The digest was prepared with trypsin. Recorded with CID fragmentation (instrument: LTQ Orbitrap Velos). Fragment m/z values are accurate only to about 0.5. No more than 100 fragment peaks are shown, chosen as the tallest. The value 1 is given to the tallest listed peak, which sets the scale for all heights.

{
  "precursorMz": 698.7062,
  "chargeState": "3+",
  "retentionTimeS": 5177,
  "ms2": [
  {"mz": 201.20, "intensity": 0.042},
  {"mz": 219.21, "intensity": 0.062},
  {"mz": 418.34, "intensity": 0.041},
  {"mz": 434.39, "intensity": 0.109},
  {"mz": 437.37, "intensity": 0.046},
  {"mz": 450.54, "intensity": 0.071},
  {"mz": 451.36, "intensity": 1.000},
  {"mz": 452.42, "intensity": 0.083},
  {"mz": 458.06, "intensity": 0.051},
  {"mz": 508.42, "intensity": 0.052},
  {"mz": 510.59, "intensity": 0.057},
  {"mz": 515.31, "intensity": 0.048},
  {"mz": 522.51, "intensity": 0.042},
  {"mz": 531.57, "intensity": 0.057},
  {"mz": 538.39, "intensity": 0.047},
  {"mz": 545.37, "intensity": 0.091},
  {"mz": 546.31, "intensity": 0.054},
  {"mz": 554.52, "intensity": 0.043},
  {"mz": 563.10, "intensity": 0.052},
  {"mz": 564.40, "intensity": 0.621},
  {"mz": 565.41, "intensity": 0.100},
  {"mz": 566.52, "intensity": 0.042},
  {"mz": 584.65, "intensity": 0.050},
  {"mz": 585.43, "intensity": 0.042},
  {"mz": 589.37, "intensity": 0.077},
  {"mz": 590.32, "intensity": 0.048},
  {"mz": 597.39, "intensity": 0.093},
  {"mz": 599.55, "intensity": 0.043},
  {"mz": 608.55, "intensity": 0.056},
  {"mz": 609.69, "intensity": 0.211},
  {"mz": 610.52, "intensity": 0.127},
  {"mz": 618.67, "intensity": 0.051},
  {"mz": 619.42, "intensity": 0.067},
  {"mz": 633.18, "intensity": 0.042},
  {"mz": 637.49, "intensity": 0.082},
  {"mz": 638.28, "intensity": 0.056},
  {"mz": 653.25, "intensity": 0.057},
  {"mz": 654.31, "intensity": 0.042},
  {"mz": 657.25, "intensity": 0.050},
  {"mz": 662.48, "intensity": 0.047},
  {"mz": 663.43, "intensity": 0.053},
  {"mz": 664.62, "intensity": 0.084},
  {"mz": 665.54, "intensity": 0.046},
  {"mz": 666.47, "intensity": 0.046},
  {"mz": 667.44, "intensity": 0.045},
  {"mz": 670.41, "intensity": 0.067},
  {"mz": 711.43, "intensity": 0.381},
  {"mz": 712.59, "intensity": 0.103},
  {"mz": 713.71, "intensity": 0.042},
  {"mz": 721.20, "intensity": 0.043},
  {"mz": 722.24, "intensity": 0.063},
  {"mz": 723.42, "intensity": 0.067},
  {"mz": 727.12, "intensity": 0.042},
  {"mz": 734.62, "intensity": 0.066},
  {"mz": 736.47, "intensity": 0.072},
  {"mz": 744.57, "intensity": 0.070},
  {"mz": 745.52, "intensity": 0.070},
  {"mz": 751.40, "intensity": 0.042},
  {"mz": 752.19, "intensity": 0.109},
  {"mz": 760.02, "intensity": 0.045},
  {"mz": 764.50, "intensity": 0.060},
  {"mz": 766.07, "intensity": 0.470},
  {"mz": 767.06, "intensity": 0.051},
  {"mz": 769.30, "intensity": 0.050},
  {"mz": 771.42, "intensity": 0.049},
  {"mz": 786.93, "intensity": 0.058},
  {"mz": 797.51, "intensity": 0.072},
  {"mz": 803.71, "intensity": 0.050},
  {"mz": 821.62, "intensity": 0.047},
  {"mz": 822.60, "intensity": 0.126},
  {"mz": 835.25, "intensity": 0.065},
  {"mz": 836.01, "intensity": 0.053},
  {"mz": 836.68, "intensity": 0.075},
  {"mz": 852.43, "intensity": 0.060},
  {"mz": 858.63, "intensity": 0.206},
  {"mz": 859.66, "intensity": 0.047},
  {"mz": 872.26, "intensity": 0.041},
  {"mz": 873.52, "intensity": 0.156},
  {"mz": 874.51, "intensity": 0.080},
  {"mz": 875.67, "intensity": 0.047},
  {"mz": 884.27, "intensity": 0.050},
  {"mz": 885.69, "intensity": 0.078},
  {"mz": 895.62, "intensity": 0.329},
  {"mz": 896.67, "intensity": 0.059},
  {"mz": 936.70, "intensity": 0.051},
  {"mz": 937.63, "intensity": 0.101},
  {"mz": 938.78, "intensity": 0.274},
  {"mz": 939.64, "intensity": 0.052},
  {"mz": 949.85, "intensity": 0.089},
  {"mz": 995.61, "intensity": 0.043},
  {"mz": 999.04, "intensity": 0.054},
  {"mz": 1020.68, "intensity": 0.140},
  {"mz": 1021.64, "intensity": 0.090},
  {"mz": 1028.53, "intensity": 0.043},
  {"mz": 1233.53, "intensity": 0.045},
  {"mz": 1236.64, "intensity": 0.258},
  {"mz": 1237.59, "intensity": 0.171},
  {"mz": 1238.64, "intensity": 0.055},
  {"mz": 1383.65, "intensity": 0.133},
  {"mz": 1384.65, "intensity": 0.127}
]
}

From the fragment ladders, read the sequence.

A neutral mass of 2093.097 Da follows from the precursor at m/z 698.7062 with charge 3+.

y ladder (C-terminus first), start = water + proton (19.018):
y1 451.36: +432.34 = K(+304.21)
y2 564.40: +113.04 = L/I
y3 711.43: +147.03 = F
y4 858.63: +147.20 = F
The last y ion falls 1235.47 short of MH+, which corresponds to an open gap

With a proton (1.007) as the starting point, the b ladder from the N-terminus reads:
b2 597.39: +596.38 = a gap that may be E + Y, after taking off the terminal +304.21 (this step gives no order)
b3 744.57: +147.18 = F
b4 873.52: +128.95 = E
b5 1020.68: +147.16 = F
b7 1236.64: +215.96 = a gap that may be D + T, or E + S (this step gives no order)
b8 1383.65: +147.01 = F
Final b -> MH+ less water: 692.44 = an open gap

Together the steps give (596.38 Da)FEF(215.96 Da)FFLK[iTRAQ8plex], with each open stretch written as its mass. I and L are not distinguished.

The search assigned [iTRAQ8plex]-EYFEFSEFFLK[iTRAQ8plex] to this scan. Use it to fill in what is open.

[iTRAQ8plex]-EY weighs 596.311, for the gap of 596.38.
SE weighs 216.075, for the gap of 215.96.
Calculated mass 2093.097 Da; observed 2093.097 Da.

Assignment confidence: secure
Annotation: y1 at 451.36, y2 at 564.40, b9^2+ at 766.07, y3 at 711.43, b7 at 1236.64, y4 at 858.63, b7 isotope at 1237.59, b4 at 873.52, b5 at 1020.68, b8 at 1383.65, b8 isotope at 1384.65, b10^2+ at 822.60, b1 or y1-17 at 434.39, y3 isotope at 712.59, y2 isotope at 565.41, b2 at 597.39, b6-18^2+ at 545.37, b5 isotope at 1021.64, y1 isotope at 452.42, b4 isotope at 874.51, b3 at 744.57, y4 isotope at 859.66